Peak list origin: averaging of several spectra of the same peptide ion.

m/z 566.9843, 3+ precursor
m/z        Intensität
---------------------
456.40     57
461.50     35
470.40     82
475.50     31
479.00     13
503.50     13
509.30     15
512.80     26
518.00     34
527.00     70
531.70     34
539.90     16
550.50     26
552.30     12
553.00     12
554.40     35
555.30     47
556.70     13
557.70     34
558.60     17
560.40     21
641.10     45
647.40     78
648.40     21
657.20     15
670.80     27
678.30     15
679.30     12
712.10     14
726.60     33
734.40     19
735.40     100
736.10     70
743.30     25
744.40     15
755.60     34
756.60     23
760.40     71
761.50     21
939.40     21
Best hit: TQELRDPVLSGAIATK
Conf.: 99%
Alternative assignments: none in contention
Monoisotopic mass: 1697.9312 Da; Bond coverage: 8 of 15
Assigned peaks: y14^2 (735.40), b8^2 (470.40), y7 (647.40), y8 (760.40), b9^2 (527.00), b14^2 (726.60), y13^2 (670.80), b6 (743.30), y8 M+1 (761.50), y6 (560.40), y7 M+1 (648.40), b8 (939.40), b6 M+1 (744.40), y10^2 (479.00), y5 (503.50)

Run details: Organism(s): Rattus norvegicus. The method of fragmentation was CID. Fragment masses are of low resolution, good to about 0.5 m/z.